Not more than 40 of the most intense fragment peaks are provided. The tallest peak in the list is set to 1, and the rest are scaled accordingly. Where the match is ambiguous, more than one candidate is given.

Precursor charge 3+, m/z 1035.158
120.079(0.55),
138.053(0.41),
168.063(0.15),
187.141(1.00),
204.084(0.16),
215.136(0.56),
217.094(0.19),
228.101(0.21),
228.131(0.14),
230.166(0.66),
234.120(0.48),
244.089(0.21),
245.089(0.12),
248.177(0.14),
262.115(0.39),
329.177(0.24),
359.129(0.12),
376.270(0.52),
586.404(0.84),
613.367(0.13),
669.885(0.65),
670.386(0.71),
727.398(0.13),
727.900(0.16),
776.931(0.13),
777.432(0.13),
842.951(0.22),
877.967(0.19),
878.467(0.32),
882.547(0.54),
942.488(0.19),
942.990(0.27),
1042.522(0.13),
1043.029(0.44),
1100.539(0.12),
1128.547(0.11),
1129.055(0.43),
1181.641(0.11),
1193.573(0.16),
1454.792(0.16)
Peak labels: 120.08 immonium F, 187.14 a2, 215.14 b2, 228.13 int(LN), 230.17 cleaved tag, 234.12 int(NF-CO), 244.09 int(NE), 262.12 int(NF), 329.18 b3, 376.27 y1, 586.40 y3, 669.89 y9^2+, 670.39 y9^2+ isotope, 727.40 y10^2+, 727.90 y10^2+ isotope, 776.93 y11^2+, 777.43 y11^2+ isotope, 877.97 y13^2+, 878.47 y13^2+ isotope, 882.55 y6, 942.49 y14^2+, 942.99 y14^2+ isotope, 1042.52 y16^2+, 1128.55 y18^2+
Sequence: TLNFNEEGDAEEAMVDNWRPAQPLK[TMT6plex] (probable)
Modifications: a TMT 6/10/11-plex tag on K25
Share of listed intensity explained: 74%
Bond coverage: 12 of 24
Source protein: Carbonic anhydrase 2 (Ca2, P00920)
Residues: 227-251
Organism: Mus musculus
Observed mass: 3102.452 Da

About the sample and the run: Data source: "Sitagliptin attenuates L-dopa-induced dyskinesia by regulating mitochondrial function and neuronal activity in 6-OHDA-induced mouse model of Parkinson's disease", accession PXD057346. Sample source (organism): Mus musculus. Recorded for this sample: run type: fraction series; material: striatum; mixed conditions: vehicle + L-dopa and sitagliptin + L-dopa; fraction: fraction 07. The digest was prepared with trypsin. Acquisition: HCD on Orbitrap Exploris 240.